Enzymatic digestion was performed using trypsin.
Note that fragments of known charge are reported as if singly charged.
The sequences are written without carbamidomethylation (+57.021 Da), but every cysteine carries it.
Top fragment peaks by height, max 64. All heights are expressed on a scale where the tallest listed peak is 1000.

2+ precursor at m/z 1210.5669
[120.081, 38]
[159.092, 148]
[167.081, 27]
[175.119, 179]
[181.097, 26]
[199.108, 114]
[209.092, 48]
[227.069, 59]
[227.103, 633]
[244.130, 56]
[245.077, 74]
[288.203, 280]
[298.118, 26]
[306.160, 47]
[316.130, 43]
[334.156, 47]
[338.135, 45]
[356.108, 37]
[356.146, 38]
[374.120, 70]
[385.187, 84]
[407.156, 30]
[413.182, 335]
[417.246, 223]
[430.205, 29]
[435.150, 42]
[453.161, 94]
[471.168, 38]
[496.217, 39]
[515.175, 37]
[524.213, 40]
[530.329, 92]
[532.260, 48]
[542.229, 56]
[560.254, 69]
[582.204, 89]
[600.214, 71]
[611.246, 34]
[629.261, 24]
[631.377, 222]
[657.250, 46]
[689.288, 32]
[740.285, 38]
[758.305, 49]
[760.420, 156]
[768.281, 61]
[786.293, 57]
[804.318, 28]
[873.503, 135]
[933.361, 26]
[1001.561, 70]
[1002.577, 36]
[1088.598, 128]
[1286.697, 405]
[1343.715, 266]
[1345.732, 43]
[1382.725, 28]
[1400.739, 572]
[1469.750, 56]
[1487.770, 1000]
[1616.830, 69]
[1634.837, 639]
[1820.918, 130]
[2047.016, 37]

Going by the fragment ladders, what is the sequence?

For precursor m/z 1210.5669 and charge 2+: neutral mass 2419.119 Da.

The y ladder begins at 19.018 (water plus a proton) and is read from the C-terminus:
y1 175.119: +156.101 = R
y2 288.203: +113.084 = L/I
y3 417.246: +129.043 = E
y4 530.329: +113.083 = L/I
y5 631.377: +101.048 = T
y6 760.420: +129.043 = E
y7 873.503: +113.083 = L/I
y8 1001.561: +128.058 = Q
y9 1088.598: +87.037 = S
y11 1286.697: +198.099 = a gap that may be P + T (this step gives no order)
y12 1343.715: +57.018 = G
y13 1400.739: +57.024 = G
y14 1487.770: +87.031 = S
y15 1634.837: +147.067 = F
y16 1820.918: +186.081 = W
y18 2047.016: +226.098 = a gap that may be E + P (this step gives no order)
Difference between MH+ and the last y ion: 373.11 = a stretch that the mass alone does not identify

b series, N-terminal end first, starting from the mass of a proton (1.007):
b2 245.077: +244.070 = a gap that may be D + E, or M(+15.99) + P (this step gives no order)
b3 374.120: +129.043 = E
b4 471.168: +97.048 = P
b5 600.214: +129.046 = E
b6 786.293: +186.079 = W
b7 933.361: +147.068 = F

Reading, N- to C-terminus: <244.070>EPEWFSGG<198.099>SQLETLELR (unresolved stretches are given as masses). I and L are not distinguished.

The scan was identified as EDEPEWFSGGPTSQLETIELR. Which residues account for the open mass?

Gap 244.070 -> ED (244.070)
Gap 198.099 -> PT (198.100)
The peptide's calculated mass is 2419.118 Da.

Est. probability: 99%
Identified fragments:
- 175.119: y1+
- 288.203: y2+
- 417.246: y3+
- 530.329: y4+
- 631.377: y5+
- 760.420: y6+
- 873.503: y7+
- 1001.561: y8+
- 1088.598: y9+
- 1286.697: y11+
- 1343.715: y12+
- 1400.739: y13+
- 1487.770: y14+
- 1634.837: y15+
- 1820.918: y16+
- 2047.016: y18+
- 245.077: b2+
- 374.120: b3+
- 471.168: b4+
- 600.214: b5+
- 786.293: b6+
- 933.361: b7+
- 1382.725: y13-H2O+
- 1469.750: y14-H2O+
- 1616.830: y15-H2O+
- 227.069: b2-H2O+
- 356.108: b3-H2O+
- 453.161: b4-H2O+
- 582.204: b5-H2O+
- 768.281: b6-H2O+
- 181.097: internal PT-H2O
- 199.108: internal PT
- 209.092: internal EP-H2O
- 227.103: internal EP
- 298.118: internal EW-H2O
- 306.160: internal WF-CO
- 316.130: internal EW
- 334.156: internal WF
- 338.135: internal EPE-H2O
- 356.146: internal EPE
- 413.182: internal PEW
- 560.254: internal PEWF
- 120.081: immonium F
- 159.092: immonium W